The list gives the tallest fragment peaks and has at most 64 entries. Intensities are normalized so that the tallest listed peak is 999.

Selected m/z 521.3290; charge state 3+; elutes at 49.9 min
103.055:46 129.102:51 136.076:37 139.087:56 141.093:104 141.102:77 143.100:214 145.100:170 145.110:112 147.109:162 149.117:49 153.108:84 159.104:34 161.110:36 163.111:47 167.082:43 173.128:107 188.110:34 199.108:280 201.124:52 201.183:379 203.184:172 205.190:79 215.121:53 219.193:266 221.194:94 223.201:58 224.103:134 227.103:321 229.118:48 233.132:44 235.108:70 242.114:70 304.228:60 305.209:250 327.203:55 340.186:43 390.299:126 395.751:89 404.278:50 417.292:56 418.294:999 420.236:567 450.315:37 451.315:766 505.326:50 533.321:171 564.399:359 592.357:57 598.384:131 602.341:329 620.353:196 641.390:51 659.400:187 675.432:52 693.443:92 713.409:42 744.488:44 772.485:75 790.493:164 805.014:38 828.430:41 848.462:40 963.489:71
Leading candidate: [+304.2054]-IPSGLPELK[+304.2054]
Probability correct: 0.99
Runners-up: none found
Modifications: an iTRAQ 8-plex tag on the N-terminus and an iTRAQ 8-plex tag on K9 | Elemental formula: C58[13C]14H124N16[15N]2O19 | Precursor error: -3.1 ppm | Intensity explained: 39% | Cleavages seen: 6 of 8 | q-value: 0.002 | Protein's organism: Homo sapiens | Order not fixed by the main ion series: P2-G4
Fragment ions:
| m/z | ion |
|---|---|
| 224.103 | int. PSG-H2O |
| 242.114 | int. PSG |
| 305.209 | tag ion |
| 340.186 | int. LPE |
| 390.299 | a1 |
| 395.751 | y4 2+ |
| 418.294 | b1 |
| 451.315 | y1 |
| 564.399 | y2 |
| 641.390 | b4-H2O |
| 659.400 | b4 |
| 675.432 | y3-H2O |
| 693.443 | y3 |
| 744.488 | a5 |
| 772.485 | b5 |
| 790.493 | y4 |
Another precursor seems to contribute: [+304.2054]-DLSLDDFK[+304.2054], 3+, precursor 520.96. Ions: b2 533.321, y2 598.384, b3 620.353, y3 713.409, b5 848.462, b6 963.489

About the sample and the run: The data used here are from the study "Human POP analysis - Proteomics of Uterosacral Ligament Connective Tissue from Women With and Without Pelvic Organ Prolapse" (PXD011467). This sample is of Homo sapiens origin. The sample: material: uterosacral ligament connective tissue. The digesting enzyme was trypsin. MS instrument: Q Exactive.